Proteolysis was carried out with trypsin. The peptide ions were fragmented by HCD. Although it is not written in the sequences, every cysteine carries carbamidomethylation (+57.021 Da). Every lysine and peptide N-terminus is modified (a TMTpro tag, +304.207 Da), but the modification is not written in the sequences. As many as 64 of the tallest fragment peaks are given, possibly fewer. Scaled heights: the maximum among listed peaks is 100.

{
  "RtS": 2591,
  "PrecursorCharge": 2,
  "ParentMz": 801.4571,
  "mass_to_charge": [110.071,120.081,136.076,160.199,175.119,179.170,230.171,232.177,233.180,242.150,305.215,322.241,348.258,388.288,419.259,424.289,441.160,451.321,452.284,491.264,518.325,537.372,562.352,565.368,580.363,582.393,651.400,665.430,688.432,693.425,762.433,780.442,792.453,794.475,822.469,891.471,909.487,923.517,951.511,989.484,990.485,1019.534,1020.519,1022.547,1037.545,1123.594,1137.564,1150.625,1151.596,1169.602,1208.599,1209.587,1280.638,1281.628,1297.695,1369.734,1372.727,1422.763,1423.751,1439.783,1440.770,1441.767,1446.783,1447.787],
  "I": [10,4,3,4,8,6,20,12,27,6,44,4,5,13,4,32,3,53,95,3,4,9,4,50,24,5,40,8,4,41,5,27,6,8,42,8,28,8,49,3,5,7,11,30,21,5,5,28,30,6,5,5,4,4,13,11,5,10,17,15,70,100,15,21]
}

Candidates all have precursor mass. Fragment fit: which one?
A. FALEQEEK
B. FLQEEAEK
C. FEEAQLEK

(B)
b and y ions matched in the spectrum: 6 for A, 14 for B and 6 for C.

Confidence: 99%
Fragment matches: 451.32 is y1, 580.36 is y2, 651.40 is y3, 780.44 is y4, 909.49 is y5, 1037.55 is y6, 1150.63 is y7, 452.28 is b1, 565.37 is b2, 693.43 is b3, 822.47 is b4, 951.51 is b5, 1022.55 is b6, 1151.60 is b7, 562.35 is y2-H2O, 762.43 is y4-H2O, 891.47 is y5-H2O, 1019.53 is y6-H2O, 1020.52 is y6-NH3, 424.29 is a1, 537.37 is a2, 665.43 is a3, 794.48 is a4, 923.52 is a5, 1123.59 is a7, 792.45 is parent-H2O++, 242.15 is internal LQ, 120.08 is imm. F, 305.22 is intact tag